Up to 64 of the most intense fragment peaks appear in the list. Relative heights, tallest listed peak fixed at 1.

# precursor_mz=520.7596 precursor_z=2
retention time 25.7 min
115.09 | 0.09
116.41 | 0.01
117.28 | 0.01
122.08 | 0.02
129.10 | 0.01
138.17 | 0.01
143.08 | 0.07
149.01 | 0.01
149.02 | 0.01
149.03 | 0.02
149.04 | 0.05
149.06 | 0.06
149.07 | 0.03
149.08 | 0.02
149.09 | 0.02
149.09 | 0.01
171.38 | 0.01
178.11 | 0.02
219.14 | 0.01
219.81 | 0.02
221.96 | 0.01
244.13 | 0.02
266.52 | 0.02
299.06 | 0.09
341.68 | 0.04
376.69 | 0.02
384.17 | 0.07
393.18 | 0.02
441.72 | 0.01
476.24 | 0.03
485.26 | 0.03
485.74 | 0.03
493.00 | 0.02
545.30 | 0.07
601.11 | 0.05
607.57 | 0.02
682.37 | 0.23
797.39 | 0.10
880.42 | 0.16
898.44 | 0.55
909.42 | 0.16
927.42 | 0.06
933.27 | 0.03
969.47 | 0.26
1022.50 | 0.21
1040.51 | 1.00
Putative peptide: AATDHRQEL - confident
Modified residues: none; Chemical formula: C42H69N15O16; Intensity explained: 72%; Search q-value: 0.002; Source protein: Elongation factor G, mitochondrial (GFM1, Q96RP9); Taxon: Homo sapiens; Precursor neutral mass: 1039.505 Da; Residues whose order the peaks leave open: R6-E8
Explained peaks:
115.09 | 0.09 <a(2)>
116.41 | 0.01 <unknown>
117.28 | 0.01 <unknown>
122.08 | 0.02 <unknown>
129.10 | 0.01 <unknown>
138.17 | 0.01 <unknown>
143.08 | 0.07 <b(2)>
149.01 | 0.01 <unknown>
149.02 | 0.01 <unknown>
149.03 | 0.02 <unknown>
149.04 | 0.05 <unknown>
149.06 | 0.06 <unknown>
149.07 | 0.03 <unknown>
149.08 | 0.02 <unknown>
149.09 | 0.02 <unknown>
149.09 | 0.01 <unknown>
171.38 | 0.01 <unknown>
178.11 | 0.02 <unknown>
219.14 | 0.01 <unknown>
219.81 | 0.02 <unknown>
221.96 | 0.01 <unknown>
244.13 | 0.02 <b(3)>
266.52 | 0.02 <unknown>
299.06 | 0.09 <unknown>
341.68 | 0.04 <y(5)++>
376.69 | 0.02 <unknown>
384.17 | 0.07 <unknown>
393.18 | 0.02 <unknown>
441.72 | 0.01 <unknown>
476.24 | 0.03 <y(8)-H2O++>
485.26 | 0.03 <unknown>
485.74 | 0.03 <unknown>
493.00 | 0.02 <unknown>
545.30 | 0.07 <y(4)>
601.11 | 0.05 <unknown>
607.57 | 0.02 <unknown>
682.37 | 0.23 <y(5)>
797.39 | 0.10 <y(6)>
880.42 | 0.16 <y(7)-H2O>
898.44 | 0.55 <y(7)>
909.42 | 0.16 <b(8)>
927.42 | 0.06 <unknown>
933.27 | 0.03 <unknown>
969.47 | 0.26 <y(8)>
1022.50 | 0.21 <unknown>
1040.51 | 1.00 <p>

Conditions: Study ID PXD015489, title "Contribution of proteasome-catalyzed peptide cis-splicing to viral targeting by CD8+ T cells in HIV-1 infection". Sample species: Homo sapiens. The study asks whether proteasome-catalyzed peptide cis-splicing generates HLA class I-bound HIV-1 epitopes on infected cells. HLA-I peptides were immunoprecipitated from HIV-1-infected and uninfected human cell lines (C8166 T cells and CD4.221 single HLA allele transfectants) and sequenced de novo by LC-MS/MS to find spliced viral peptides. Sample details: strain: CD4.221 HLA-C*03:03 transfectant; material: B cell line cells; treatment: HIV-1 NL4-3 infection; extract: HLA class I-bound peptides (W6/32 immunoprecipitation). The peptides under study were measured in the absence of a protease digestion step. Acquisition was done on Orbitrap Fusion Lumos.